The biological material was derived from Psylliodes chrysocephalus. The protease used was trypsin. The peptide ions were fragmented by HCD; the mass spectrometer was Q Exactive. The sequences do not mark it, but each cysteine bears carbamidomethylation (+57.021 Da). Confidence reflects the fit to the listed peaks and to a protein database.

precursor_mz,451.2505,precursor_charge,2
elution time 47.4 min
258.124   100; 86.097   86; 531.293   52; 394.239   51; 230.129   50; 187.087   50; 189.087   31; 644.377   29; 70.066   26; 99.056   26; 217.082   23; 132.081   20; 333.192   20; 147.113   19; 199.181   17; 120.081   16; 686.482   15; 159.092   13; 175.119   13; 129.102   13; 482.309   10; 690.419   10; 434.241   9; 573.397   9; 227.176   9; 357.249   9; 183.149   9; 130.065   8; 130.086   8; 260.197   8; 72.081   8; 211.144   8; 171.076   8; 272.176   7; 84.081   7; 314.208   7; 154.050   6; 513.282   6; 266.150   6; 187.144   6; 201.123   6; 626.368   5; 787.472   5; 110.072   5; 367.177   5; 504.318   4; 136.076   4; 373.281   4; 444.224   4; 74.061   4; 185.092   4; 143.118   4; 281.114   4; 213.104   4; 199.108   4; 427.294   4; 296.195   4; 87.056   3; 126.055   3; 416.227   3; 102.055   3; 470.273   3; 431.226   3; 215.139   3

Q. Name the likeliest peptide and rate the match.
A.
1. AWLPTWK [firm]

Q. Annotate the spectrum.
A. 258.124 = b2, 86.097 = Imm-L/I, 531.293 = y4, 230.129 = a2, 644.377 = y5, 70.066 = Imm-P, 333.192 = y2, 147.113 = y1, 159.092 = Imm-W, 129.102 = y1-H2O, 434.241 = y3, 183.149 = internal-LP-CO, 130.086 = y1-NH3, 211.144 = internal-LP, 84.081 = Imm-K-NH3, 513.282 = y4-H2O, 266.150 = y4(2+), 626.368 = y5-H2O, 74.061 = Imm-T, 199.108 = internal-PT, 416.227 = y3-H2O

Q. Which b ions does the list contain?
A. b2.